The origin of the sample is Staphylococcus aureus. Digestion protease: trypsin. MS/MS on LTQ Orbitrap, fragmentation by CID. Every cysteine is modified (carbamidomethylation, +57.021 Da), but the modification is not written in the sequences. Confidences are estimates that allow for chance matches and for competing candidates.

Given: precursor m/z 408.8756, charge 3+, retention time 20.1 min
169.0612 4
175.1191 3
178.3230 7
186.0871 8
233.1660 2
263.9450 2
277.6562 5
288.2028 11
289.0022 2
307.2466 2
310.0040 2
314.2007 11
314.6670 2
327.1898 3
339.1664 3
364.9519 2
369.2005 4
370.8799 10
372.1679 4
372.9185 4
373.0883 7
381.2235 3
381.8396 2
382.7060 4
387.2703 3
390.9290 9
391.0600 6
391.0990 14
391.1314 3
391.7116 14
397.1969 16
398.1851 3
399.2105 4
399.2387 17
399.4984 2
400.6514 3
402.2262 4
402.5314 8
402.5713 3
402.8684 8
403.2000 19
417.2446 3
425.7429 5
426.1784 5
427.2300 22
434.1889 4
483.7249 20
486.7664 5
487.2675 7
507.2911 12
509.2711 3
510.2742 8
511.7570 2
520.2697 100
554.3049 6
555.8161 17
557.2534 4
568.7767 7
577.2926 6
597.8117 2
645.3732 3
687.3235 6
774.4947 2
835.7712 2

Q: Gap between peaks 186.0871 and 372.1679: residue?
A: The distance between the peaks is 186.0808, which fits the residue mass of tryptophan (W), 186.0793.

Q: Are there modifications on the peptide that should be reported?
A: Negative.

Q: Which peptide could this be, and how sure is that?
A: ANWAEQIAHGK
Match confidence: 98%

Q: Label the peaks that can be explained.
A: y6++ 327.1898, y7++ 391.7116, y8++ 427.2300, y9++ 520.2697, y10++ 577.2926, b2 186.0871, b3 372.1679, y7-H2O++ 382.7060, y9-NH3++ 511.7570, y10-NH3++ 568.7767, b2-NH3 169.0612, b4-NH3 426.1784, precursor-H2O+++ 402.8684, precursor-NH3+++ 403.2000